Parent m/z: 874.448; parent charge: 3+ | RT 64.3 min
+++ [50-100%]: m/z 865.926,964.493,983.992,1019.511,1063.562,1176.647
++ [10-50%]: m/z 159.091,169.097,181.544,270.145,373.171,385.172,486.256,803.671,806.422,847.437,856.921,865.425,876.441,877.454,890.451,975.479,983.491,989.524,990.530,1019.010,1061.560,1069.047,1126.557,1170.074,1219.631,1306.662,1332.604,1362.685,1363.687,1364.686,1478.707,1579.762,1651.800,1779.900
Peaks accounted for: 964.493 y9, 983.992 y18^2 isotope, 1019.511 y19^2 isotope, 1063.562 y10, 1176.647 y11, 1019.010 y19^2, 877.454 y8, 983.491 y18^2, 890.451 y17^2, 806.422 y7, 486.256 b5, 373.171 internal GISD, 159.091 immonium W, 1779.900 y17, 1332.604 b13
Candidates:
* LGISDVAWSSDSNLLVSASDDKTLK - 90%
Modified residues: none | Theoretical neutral mass: 2620.3232 Da | Share of listed intensity explained: 54% | Bond coverage: 10 of 24 | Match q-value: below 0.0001

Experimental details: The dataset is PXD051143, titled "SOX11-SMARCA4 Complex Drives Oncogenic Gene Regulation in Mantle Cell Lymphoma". Species of origin: Homo sapiens. Conditions of this sample: strain: JVM2; material: nuclear protein extract; genotype: BioID2-SOX11 fusion; treatment: doxycycline 0.1 ug/mL and biotin 50 uM; time: 24 h; extract: streptavidin pull-down of biotinylated proteins. Protease: trypsin. Acquisition details: instrument Orbitrap Fusion Lumos, fragmentation HCD.